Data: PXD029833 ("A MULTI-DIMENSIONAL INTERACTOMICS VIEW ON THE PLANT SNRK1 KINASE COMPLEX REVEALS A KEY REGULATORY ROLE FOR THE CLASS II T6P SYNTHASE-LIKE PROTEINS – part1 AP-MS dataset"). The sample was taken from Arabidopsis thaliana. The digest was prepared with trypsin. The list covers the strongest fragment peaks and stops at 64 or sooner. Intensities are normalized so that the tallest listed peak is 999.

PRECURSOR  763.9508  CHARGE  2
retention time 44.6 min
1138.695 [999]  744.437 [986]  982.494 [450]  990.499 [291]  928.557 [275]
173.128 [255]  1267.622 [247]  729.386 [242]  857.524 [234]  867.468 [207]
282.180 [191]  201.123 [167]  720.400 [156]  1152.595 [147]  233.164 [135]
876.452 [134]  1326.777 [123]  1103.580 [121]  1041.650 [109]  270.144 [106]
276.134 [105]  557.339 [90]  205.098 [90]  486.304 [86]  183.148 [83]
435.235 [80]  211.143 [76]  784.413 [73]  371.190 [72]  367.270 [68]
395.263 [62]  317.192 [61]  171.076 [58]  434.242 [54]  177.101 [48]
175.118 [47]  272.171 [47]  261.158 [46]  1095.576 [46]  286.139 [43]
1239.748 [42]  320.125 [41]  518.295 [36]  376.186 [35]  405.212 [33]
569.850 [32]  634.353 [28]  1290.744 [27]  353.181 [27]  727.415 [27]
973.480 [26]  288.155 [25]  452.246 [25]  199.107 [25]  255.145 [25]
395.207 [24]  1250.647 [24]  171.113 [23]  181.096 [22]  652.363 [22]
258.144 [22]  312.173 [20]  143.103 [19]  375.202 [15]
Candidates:
  SLSTPLAIPLVYPR: very high, 99%
PTMs: none | Molecular formula: C72H119N17O19 | Precursor mass error: +0.2 ppm | Bonds covered: 10 of 13 | Peptide ends: one end was not made by the enzyme | Residues the ladder does not order: S1-L2, P9-V11
Annotated peaks:
1138.695 [999][y10]  744.437 [986][y6]  982.494 [450][unknown]  990.499 [291][unknown]  928.557 [275][y8]
173.128 [255][a2]  1267.622 [247][unknown]  729.386 [242][unknown]  857.524 [234][y7]  867.468 [207][unknown]
282.180 [191][internal-PLA]  201.123 [167][b2]  720.400 [156][unknown]  1152.595 [147][unknown]  233.164 [135][unknown]
876.452 [134][unknown]  1326.777 [123][y12]  1103.580 [121][unknown]  1041.650 [109][y9]  270.144 [106][b3-H2O]
276.134 [105][unknown]  557.339 [90][unknown]  205.098 [90][unknown]  486.304 [86][unknown]  183.148 [83][internal-PL-CO]
435.235 [80][y3]  211.143 [76][internal-PL]  784.413 [73][unknown]  371.190 [72][b4-H2O]  367.270 [68][unknown]
395.263 [62][internal-PLAI]  317.192 [61][unknown]  171.076 [58][unknown]  434.242 [54][unknown]  177.101 [48][unknown]
175.118 [47][y1]  272.171 [47][y2]  261.158 [46][unknown]  1095.576 [46][unknown]  286.139 [43][internal-STP]
1239.748 [42][y11]  320.125 [41][unknown]  518.295 [36][unknown]  376.186 [35][unknown]  405.212 [33][unknown]
569.850 [32][y10^2]  634.353 [28][unknown]  1290.744 [27][unknown]  353.181 [27][unknown]  727.415 [27][y6-NH3]
973.480 [26][unknown]  288.155 [25][b3]  452.246 [25][unknown]  199.107 [25][internal-TP]  255.145 [25][y2-NH3]
395.207 [24][unknown]  1250.647 [24][unknown]  171.113 [23][internal-TP-CO]  181.096 [22][internal-TP-H2O]  652.363 [22][b7-H2O]
258.144 [22][unknown]  312.173 [20][unknown]  143.103 [19][unknown]  375.202 [15][unknown]